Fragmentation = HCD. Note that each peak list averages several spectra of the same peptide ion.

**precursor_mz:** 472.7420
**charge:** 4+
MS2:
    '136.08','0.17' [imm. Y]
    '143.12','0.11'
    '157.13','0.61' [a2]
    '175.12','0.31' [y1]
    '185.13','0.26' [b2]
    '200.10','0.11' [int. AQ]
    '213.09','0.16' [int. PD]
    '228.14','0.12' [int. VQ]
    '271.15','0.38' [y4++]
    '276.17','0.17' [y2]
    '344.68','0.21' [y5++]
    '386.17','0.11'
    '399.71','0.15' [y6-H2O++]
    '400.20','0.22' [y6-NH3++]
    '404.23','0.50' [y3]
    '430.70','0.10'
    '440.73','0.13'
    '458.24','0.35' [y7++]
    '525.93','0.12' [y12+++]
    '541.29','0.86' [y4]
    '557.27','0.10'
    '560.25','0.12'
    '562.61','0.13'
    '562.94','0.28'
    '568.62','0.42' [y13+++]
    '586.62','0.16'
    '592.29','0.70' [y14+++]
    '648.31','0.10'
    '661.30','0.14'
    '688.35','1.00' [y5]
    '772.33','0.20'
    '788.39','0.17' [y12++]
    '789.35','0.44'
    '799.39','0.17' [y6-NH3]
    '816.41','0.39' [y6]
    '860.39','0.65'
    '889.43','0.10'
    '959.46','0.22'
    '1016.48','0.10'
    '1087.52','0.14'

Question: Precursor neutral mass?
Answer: 1886.939 Da, where the mass equals 4 times (m/z − 1.00728).

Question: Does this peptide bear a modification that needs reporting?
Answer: Nope.

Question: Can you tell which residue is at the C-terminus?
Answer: Arginine, written R.

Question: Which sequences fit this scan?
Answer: LAQERYPDVQFHQTR
ID confidence: 0.99
Not ruled out: -

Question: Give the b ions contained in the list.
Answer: b2.

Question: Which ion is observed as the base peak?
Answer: The peak at m/z 688.35 belongs to y5, i.e. the last 5 residues (FHQTR), charge 1+.